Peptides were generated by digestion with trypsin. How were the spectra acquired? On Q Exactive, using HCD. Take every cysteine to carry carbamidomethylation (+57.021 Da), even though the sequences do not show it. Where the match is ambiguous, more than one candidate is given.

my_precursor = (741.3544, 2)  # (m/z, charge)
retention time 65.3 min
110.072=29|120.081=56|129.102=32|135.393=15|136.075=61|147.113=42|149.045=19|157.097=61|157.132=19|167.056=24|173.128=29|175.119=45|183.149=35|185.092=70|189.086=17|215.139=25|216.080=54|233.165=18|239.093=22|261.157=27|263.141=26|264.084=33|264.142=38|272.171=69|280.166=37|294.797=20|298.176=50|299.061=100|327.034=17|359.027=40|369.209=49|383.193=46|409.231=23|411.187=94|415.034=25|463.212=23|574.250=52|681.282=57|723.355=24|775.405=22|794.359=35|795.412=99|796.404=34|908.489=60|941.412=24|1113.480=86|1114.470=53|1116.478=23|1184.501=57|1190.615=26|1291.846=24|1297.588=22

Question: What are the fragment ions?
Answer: {"120.081": "imm. F", "157.097": "a2", "175.119": "y1", "185.092": "b2", "280.166": "b3-H2O", "298.176": "b3", "369.209": "b4", "463.212": "y3", "681.282": "y5", "794.359": "y6", "1113.480": "y9", "1184.501": "y10", "1297.588": "y11"}

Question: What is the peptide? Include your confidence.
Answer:
#1 SPLAGDFISMQCR | almost certain